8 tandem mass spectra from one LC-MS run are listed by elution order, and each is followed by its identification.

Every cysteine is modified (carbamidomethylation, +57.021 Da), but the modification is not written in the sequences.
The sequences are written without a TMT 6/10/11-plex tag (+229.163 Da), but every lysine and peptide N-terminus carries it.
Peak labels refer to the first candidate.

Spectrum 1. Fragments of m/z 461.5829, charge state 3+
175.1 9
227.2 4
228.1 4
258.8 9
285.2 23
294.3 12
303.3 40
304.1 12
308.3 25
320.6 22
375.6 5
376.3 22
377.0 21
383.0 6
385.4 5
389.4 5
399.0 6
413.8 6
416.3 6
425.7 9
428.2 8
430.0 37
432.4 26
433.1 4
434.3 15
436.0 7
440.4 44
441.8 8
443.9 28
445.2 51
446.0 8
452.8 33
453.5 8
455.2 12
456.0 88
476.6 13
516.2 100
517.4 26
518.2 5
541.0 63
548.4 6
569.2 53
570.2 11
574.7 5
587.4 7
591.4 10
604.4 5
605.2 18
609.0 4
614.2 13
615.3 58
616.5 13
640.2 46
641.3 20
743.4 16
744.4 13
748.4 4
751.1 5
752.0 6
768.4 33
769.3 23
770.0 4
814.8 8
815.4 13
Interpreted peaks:
* 175.1 = y_1
* 285.2 = y_4²⁺ or y_2-H2O
* 303.3 = y_2
* 320.6 = y_5²⁺
* 428.2 = b_2-NH3
* 432.4 = y_3
* 434.3 = y_7²⁺
* 445.2 = b_2
* 446.0 = b_2 13C
* 476.6 = b_7²⁺
* 516.2 = b_3
* 517.4 = b_3 13C
* 541.0 = b_8²⁺
* 569.2 = y_4
* 570.2 = y_4 13C
* 605.2 = b_9²⁺
* 615.3 = b_4
* 640.2 = y_5
* 641.3 = y_5 13C
* 743.4 = b_5
* 768.4 = y_6
Peptide call: SQAVQAHEQR (99%)

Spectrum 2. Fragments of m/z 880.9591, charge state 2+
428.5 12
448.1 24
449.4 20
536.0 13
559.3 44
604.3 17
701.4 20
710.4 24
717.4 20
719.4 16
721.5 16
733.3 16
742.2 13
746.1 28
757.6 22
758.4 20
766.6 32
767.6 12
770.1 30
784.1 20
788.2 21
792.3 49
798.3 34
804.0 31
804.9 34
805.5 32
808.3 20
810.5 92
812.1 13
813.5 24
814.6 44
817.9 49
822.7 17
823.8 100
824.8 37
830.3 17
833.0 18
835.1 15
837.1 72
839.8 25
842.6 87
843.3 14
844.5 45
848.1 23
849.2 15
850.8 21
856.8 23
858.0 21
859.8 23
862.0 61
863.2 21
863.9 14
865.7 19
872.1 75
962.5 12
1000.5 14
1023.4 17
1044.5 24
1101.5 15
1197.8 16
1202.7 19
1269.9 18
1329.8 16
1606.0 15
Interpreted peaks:
* 559.3 = b_3
* 604.3 = y_5
* 717.4 = y_6
* 788.2 = b_5
* 872.1 = precursor-H2O²⁺
* 1044.5 = b_7
* 1101.5 = y_9
* 1202.7 = y_10
* 1329.8 = b_10
Peptide call: NSQTQQQLATEQR (90%)

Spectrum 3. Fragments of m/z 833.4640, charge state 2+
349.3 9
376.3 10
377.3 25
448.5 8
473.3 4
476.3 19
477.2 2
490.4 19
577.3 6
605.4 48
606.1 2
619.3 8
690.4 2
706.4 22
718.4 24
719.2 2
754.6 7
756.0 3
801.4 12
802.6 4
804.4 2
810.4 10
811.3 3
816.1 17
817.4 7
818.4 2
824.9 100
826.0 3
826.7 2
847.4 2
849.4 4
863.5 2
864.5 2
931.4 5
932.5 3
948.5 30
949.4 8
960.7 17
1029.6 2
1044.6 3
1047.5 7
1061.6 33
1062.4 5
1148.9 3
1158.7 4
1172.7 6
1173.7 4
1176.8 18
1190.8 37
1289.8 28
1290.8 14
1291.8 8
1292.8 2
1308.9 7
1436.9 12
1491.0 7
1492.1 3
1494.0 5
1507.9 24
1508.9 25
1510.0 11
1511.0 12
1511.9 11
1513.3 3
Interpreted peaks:
* 349.3 = a_1
* 376.3 = y_1
* 377.3 = b_1
* 448.5 = a_2
* 473.3 = y_2-NH3
* 476.3 = b_2
* 477.2 = b_2 13C
* 490.4 = y_2
* 577.3 = a_3
* 605.4 = b_3
* 619.3 = y_3
* 690.4 = a_4
* 706.4 = y_4
* 718.4 = b_4
* 719.2 = b_4 13C
* 817.4 = y_5-NH3
* 818.4 = y_5-NH3 13C
* 824.9 = precursor-H2O²⁺
* 931.4 = y_6-NH3
* 932.5 = y_6-NH3 13C
* 948.5 = y_6
* 949.4 = y_6 13C
* 960.7 = b_6
* 1029.6 = b_7-H2O
* 1044.6 = y_7-NH3
* 1047.5 = b_7
* 1061.6 = y_7
* 1062.4 = y_7 13C
* 1158.7 = b_8-H2O
* 1172.7 = y_8-H2O
* 1190.8 = y_8
* 1289.8 = y_9
* 1290.8 = y_9 13C
Peptide call: FVELNQSENK (99%)

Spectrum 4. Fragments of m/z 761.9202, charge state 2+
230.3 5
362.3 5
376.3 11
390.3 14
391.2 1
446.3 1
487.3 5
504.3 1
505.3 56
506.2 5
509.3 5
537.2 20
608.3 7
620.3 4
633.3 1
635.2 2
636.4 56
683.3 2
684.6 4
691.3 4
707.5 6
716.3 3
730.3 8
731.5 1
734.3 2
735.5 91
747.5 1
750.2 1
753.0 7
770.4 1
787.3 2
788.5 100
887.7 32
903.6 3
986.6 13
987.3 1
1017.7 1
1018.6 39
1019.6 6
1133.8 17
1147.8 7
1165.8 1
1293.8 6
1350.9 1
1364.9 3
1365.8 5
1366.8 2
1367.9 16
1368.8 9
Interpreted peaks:
* 362.3 = a_1
* 376.3 = y_1
* 390.3 = b_1
* 391.2 = b_1 13C
* 487.3 = y_2-H2O
* 505.3 = y_2
* 506.2 = y_2 13C
* 509.3 = a_2
* 537.2 = b_2
* 608.3 = a_3
* 620.3 = y_3
* 636.4 = b_3
* 691.3 = y_4
* 707.5 = a_4
* 735.5 = b_4
* 753.0 = precursor-H2O²⁺
* 788.5 = y_5
* 887.7 = y_6
* 903.6 = b_6
* 986.6 = y_7
* 1018.6 = b_7
* 1019.6 = b_7 13C
* 1133.8 = y_8
* 1147.8 = b_8
Peptide call: CFVVPADEK (99%)

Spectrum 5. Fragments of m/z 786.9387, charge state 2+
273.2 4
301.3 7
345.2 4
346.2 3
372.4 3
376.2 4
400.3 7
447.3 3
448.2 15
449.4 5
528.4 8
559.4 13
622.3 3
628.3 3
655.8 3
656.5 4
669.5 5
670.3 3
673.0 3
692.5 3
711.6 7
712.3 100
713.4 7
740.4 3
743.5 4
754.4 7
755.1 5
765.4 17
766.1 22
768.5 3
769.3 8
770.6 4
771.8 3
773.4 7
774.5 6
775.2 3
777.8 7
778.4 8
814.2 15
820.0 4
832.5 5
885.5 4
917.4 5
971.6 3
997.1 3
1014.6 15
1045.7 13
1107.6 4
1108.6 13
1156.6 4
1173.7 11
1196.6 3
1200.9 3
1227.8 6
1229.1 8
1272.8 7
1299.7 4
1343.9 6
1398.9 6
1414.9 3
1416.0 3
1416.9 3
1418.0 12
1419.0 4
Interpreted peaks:
* 273.2 = a_1
* 301.3 = b_1
* 372.4 = a_2
* 400.3 = b_2
* 528.4 = b_3
* 559.4 = y_4
* 656.5 = b_5
* 743.5 = b_6
* 885.5 = b_8
* 971.6 = y_9-NH3
* 1014.6 = b_9
* 1045.7 = y_10
* 1156.6 = y_11-NH3
* 1173.7 = y_11
* 1272.8 = y_12
* 1299.7 = b_11
* 1398.9 = b_12
Peptide call: AVQGASAAEWVVR (99%)

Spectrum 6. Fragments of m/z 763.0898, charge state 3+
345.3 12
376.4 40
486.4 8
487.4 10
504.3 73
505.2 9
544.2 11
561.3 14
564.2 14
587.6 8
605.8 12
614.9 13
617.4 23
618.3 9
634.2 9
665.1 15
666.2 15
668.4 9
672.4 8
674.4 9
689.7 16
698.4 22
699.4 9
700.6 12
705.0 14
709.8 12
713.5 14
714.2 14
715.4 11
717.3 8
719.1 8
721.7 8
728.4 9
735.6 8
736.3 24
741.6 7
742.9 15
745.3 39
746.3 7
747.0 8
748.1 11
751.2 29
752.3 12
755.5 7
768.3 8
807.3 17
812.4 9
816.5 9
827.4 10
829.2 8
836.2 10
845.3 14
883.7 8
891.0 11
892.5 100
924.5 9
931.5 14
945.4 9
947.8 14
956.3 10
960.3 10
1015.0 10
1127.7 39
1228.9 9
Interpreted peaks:
* 376.4 = y_1
* 486.4 = y_2-H2O
* 504.3 = y_2
* 505.2 = y_2 13C
* 614.9 = b_9²⁺
* 617.4 = y_3
* 618.3 = y_3 13C
* 698.4 = b_4-NH3
* 699.4 = b_4-NH3 13C
* 728.4 = y_4-NH3
* 736.3 = b_11²⁺
* 745.3 = y_4
* 746.3 = y_4 13C
* 816.5 = y_5
* 836.2 = b_13²⁺
* 883.7 = b_14-H2O²⁺
* 892.5 = b_14²⁺
* 931.5 = y_6
* 1127.7 = b_8
Peptide call: IDEQIDAITQDAQLQK (99%)

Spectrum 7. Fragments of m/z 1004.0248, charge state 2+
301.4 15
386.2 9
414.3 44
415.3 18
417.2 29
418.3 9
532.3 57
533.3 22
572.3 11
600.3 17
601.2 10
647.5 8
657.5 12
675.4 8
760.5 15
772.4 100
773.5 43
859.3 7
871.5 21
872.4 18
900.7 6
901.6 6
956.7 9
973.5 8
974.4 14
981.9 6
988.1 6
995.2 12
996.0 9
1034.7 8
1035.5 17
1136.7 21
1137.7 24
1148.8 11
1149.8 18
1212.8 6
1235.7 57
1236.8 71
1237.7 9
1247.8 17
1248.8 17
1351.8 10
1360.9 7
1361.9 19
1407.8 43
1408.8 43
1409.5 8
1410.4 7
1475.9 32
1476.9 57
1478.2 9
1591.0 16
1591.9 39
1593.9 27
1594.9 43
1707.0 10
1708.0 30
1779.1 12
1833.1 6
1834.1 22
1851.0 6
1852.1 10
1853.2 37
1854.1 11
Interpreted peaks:
* 301.4 = b_1
* 386.2 = a_2
* 414.3 = b_2
* 417.2 = y_3
* 418.3 = y_3 13C
* 532.3 = y_4
* 533.3 = y_4 13C
* 572.3 = a_3
* 600.3 = b_3
* 647.5 = y_5
* 657.5 = b_4
* 760.5 = y_6
* 772.4 = b_5
* 773.5 = b_5 13C
* 859.3 = y_7
* 871.5 = b_6
* 956.7 = y_8-NH3
* 973.5 = y_8
* 995.2 = precursor-H2O²⁺
* 1034.7 = b_7
* 1136.7 = y_9
* 1148.8 = b_8
* 1235.7 = y_10
* 1247.8 = b_9
* 1248.8 = b_9 13C
* 1360.9 = b_10
* 1407.8 = y_12
* 1408.8 = y_12 13C
* 1475.9 = b_11
* 1591.0 = b_12
* 1593.9 = y_13
* 1707.0 = y_14
* 1833.1 = b_14
Peptide call: ALWGDVYNVLDDIER (99%)

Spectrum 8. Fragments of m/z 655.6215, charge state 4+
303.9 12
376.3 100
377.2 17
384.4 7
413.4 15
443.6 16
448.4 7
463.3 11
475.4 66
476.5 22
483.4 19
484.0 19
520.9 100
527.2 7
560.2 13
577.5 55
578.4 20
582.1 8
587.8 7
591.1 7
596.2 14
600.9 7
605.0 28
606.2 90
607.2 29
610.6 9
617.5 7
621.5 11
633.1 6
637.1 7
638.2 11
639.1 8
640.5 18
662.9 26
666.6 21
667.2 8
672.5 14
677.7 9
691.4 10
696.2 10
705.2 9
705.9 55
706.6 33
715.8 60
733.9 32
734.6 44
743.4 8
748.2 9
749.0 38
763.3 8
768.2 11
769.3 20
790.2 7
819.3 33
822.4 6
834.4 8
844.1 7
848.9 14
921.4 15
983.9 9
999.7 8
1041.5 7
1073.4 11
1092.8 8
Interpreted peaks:
* 303.9 = y_3²⁺
* 376.3 = y_1
* 377.2 = y_1 13C
* 475.4 = y_2
* 476.5 = y_2 13C
* 577.5 = b_11²⁺
* 606.2 = b_12²⁺
* 640.5 = b_4
* 662.9 = b_13²⁺
* 677.7 = y_4
* 733.9 = y_12²⁺
* 819.3 = y_14²⁺
* 848.9 = b_17²⁺
* 1073.4 = b_21²⁺
Peptide call: VVIVGAGSAGLGISDAVCSAMVK (99%)

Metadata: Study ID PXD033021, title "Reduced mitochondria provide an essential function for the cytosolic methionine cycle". The biological source of the sample is Paratrimastix pyriformis. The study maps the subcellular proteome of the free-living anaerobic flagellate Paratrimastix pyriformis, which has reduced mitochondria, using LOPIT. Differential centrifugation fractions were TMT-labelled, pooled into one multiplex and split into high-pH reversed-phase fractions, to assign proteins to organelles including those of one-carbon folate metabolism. Sample conditions: material: cells; tmt channels: differential centrifugation subcellular fractions (LOPIT). The digest was prepared with trypsin. Fragmentation: CID; instrument: Orbitrap Fusion. Fragment masses are of low resolution, good to about 0.5 m/z.